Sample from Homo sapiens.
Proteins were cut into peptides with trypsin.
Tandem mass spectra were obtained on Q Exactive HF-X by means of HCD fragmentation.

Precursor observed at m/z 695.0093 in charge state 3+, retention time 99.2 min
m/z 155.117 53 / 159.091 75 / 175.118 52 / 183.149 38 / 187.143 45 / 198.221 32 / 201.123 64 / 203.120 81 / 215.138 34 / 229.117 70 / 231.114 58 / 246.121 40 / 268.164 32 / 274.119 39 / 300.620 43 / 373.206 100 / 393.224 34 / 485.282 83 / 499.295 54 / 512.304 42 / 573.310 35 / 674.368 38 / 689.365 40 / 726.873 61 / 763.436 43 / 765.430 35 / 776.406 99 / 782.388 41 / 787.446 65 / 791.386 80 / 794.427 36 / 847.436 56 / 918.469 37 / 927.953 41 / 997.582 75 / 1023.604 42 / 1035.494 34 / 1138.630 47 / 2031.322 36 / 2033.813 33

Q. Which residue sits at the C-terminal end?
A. Arginine, written R.

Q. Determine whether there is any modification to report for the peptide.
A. No, none.

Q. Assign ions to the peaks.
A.
  175.118 y1
  393.224 y3
  763.436 y6
  1023.604 y8
  512.304 y8^2
  1138.630 y9
  726.873 y12^2
  791.386 y13^2
  927.953 y15^2
  229.117 b2
  782.388 y13-H2O^2
  201.123 a2
  159.091 immonium W

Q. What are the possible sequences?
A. IDSWENAEDFLEKLAFR
Reliability: 0.99

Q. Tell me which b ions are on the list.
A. b2.

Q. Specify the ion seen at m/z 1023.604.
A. The peak at m/z 1023.604 is the ion y8, which here means the last 8 residues (FLEKLAFR), charge 1+.

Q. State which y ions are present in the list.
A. y1, y3, y6, y8, y9, y12, y13 and y15.